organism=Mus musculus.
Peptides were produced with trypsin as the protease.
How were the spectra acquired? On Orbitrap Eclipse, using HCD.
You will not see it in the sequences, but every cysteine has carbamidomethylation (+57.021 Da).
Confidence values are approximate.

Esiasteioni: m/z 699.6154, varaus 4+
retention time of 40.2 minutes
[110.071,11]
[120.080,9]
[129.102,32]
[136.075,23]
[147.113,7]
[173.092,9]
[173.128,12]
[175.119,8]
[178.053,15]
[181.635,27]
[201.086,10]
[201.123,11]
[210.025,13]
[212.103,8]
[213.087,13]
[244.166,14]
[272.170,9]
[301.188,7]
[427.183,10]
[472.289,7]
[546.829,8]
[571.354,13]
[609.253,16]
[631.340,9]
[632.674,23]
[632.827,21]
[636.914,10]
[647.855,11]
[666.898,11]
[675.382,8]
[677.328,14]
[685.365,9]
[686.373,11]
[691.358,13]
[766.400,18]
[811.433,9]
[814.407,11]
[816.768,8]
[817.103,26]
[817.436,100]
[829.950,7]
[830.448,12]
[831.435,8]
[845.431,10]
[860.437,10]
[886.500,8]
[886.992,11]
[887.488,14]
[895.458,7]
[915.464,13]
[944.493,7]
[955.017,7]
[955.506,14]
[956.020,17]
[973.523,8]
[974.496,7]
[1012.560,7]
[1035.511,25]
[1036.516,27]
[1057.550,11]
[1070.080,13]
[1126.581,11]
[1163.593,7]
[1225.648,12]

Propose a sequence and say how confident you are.
ISM(+15.99)PDVDLHLKGPNVKGEYDVTVPR [0.99]

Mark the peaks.
- y9+ iso1, 1036.516
- y9+, 1035.511
- immonium Y, 136.075
- y5+, 571.354
- y15++ iso1, 830.448
- a2+, 173.128
- b2+, 201.123
- immonium H, 110.071
- y6+, 686.373
- y2+, 272.170
- y22+++, 816.768
- y16++, 886.500
- y1+, 175.119
- y7-H2O+, 831.435
- y15++, 829.950
- y4+, 472.289
- y17++, 955.017
- y10+, 1163.593